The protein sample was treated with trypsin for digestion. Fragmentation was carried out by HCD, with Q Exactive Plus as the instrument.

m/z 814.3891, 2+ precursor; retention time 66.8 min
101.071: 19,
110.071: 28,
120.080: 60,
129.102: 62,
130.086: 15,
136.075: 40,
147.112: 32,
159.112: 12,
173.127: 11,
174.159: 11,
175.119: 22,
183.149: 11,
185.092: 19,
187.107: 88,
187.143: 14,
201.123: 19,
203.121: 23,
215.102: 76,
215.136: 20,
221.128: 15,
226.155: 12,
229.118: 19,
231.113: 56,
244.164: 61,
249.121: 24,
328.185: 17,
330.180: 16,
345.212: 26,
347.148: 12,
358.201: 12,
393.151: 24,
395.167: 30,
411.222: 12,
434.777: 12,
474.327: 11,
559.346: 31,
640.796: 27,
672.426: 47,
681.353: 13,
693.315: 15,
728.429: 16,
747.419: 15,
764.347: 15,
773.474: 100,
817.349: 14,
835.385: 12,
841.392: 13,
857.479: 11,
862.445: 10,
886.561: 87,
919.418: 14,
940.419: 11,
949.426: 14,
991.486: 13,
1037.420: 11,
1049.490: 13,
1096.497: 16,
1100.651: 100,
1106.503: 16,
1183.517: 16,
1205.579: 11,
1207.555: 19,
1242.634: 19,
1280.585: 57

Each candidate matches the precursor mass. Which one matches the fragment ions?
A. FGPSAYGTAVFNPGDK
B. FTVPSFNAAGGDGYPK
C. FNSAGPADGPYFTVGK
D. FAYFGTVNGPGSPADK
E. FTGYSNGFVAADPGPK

Best fit: B
Series b and y, matched ions: 1 for A, 12 for B, 2 for C, 1 for D and 3 for E.

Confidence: 0.99
Peak labels:
147.112 → y1
244.164 → y2
693.315 → y7
764.347 → y8
835.385 → y9
949.426 → y10
1096.497 → y11
1183.517 → y12
1280.585 → y13
640.796 → y13^2
249.121 → b2
1049.490 → b11
129.102 → y1-18
130.086 → y1-17
226.155 → y2-18
231.113 → b2-18
330.180 → b3-18
221.128 → a2
120.080 → F immonium
136.075 → Y immonium